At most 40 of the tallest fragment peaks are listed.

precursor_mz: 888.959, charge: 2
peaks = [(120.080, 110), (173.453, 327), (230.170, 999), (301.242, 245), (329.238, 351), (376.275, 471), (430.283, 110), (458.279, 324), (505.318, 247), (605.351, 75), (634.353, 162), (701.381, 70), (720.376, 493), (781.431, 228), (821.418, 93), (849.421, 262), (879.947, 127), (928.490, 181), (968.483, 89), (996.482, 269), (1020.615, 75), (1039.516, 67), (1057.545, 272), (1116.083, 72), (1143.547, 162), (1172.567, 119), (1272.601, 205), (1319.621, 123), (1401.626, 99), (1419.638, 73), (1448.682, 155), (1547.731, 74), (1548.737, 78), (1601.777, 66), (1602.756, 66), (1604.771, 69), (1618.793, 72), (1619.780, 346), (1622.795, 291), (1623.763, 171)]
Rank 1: [TMT6plex]-VEFDEFFEEK[TMT6plex]
Confidence: 0.99
PTMs: a TMT 6/10/11-plex tag on the N-terminus and a TMT 6/10/11-plex tag on K10
Calculated mass: 1775.9024 Da
Explained intensity: 75%
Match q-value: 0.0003
Fragment ions: y1 +K[TMT6plex] 376.28, y2 +E 505.32, y3 +E 634.35, y4 +F 781.43, y5 +F 928.49, y6 +E 1057.55, y7 +D 1172.57, y8 +F 1319.62, y9 +E 1448.68, b1 +[TMT6plex]-V 329.24, b2 +E 458.28, b3 +F 605.35, b4 +D 720.38, b5 +E 849.42, b6 +F 996.48, b7 +F 1143.55, b8 +E 1272.60, b9 +E 1401.63, y6-H2O 1039.52, a1 301.24, a2 430.28, a5 821.42, precursor-H2O++ 879.95, F immonium 120.08, tag ion 230.17

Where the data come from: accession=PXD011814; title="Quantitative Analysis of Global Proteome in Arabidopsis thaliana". Source organism: Arabidopsis thaliana. The sample: material: seedling. For digestion, trypsin was used. Run on Q Exactive, fragmented with HCD.